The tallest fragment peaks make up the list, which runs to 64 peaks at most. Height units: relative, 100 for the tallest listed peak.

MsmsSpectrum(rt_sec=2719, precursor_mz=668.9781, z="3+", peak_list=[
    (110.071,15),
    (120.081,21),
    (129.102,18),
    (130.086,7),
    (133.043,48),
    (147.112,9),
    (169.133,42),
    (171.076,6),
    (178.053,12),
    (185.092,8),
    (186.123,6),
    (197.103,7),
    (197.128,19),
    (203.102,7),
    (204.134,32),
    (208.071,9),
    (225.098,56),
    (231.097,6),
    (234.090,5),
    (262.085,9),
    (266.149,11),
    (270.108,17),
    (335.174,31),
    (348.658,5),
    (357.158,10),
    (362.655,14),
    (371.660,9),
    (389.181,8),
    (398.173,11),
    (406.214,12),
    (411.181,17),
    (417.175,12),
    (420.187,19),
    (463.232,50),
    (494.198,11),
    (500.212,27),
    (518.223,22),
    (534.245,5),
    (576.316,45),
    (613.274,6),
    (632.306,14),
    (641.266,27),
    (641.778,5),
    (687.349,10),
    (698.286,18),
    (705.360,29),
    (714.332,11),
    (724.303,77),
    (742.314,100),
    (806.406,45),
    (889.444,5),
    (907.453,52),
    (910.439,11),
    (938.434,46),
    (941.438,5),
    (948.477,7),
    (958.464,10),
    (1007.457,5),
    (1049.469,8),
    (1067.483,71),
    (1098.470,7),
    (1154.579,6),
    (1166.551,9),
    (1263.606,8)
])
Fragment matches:
147.11  y1 +K
204.13  y2 +G
335.17  y3 +M
406.21  y4 +A
463.23  y5 +G
576.32  y6 +L
705.36  y7 +E
806.41  y8 +T
907.45  y9 +T
1067.48  y10 +C(+57.02)
534.25  y10(2+)
1166.55  y11 +V
1263.61  y12 +P
632.31  y12(2+)
225.10  b2 +SH
494.20  b5 +PGD
641.27  b6 +F
742.31  b7 +T
371.66  b7(2+)
420.19  b8(2+) +P
938.43  b9 +V
1098.47  b10 +C(+57.02)
129.10  y1-H2O
130.09  y1-NH3
186.12  y2-H2O
389.18  y4-NH3
687.35  y7-H2O
889.44  y9-H2O
1049.47  y10-H2O
724.30  b7-H2O
362.66  b7-H2O(2+)
411.18  b8-H2O(2+)
641.78  b12-H2O(2+)
197.10  a2
613.27  a6
910.44  a9
169.13  internal PV-CO
185.09  internal TT-H2O
197.13  internal PV
203.10  internal TT
231.10  internal TE
234.09  internal C(+57.02)T-CO
262.09  internal C(+57.02)T
270.11  internal PGD
357.16  internal PVC(+57.02)
417.18  internal PGDF
518.22  internal PGDFT
110.07  immonium H
120.08  immonium F
133.04  immonium C(cam)
Assignment: SHPGDFTPVC(+57.02)TTELGAMGK, probability 0.99
Mods: carbamidomethylation on C10; Formula: C85H133N23O29S2; Cleavages seen: 15 of 18; Observed mass: 2003.912 Da; Peptide ends: one end was not made by the enzyme; Residues whose order the peaks leave open: S1-H2, P3-D5

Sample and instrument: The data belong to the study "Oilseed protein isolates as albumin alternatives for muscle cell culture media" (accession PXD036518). Sample conditions: organism: Brassica napus; material: rapeseed protein isolate; extract: alkaline extraction, acid precipitation, soluble at pH 7.2, ultrafiltration 3 kDa. The digestion used trypsin. Spectra from Orbitrap Exploris 480, fragmentation method HCD.